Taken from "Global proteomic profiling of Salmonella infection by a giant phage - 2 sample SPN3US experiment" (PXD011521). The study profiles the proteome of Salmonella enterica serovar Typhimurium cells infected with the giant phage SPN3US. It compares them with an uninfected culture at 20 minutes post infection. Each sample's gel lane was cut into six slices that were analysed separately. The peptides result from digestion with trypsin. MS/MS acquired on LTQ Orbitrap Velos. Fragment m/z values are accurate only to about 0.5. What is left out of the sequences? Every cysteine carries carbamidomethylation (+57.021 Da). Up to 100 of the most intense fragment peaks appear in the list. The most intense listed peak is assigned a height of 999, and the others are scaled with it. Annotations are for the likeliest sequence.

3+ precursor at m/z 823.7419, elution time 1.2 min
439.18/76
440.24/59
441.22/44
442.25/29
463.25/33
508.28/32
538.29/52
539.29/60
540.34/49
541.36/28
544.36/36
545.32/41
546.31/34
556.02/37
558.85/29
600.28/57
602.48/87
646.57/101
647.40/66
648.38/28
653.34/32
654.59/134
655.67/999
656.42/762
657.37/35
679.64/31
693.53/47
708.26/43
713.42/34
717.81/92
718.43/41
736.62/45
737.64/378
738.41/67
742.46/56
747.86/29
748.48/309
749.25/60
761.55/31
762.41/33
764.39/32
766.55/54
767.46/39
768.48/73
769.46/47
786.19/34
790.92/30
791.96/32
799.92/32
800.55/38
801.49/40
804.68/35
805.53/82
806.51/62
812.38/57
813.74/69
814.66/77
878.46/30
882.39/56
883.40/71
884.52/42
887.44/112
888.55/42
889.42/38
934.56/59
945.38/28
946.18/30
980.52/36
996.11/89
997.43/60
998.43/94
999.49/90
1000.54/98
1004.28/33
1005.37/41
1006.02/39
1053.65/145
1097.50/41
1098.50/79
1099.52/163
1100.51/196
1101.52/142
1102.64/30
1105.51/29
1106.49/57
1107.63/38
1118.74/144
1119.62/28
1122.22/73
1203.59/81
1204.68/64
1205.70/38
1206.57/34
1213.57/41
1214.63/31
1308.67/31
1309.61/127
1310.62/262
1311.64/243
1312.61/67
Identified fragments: y_4 = 463.25, y_5 = 600.28, b_6 = 693.53, y_6 = 713.42, y_19(3+) = 748.48, y_8 = 887.44, y_8 M+1 = 888.55, b_8 = 934.56, y_17(2+) = 996.11, y_9 = 1000.54, y_18(2+) = 1053.65, b_19(2+) = 1118.74
Top candidate: LLHDTLQIYEDQLSSLHNDSK
Assignment confidence: 90%
Other candidates: none close
Modifications: none
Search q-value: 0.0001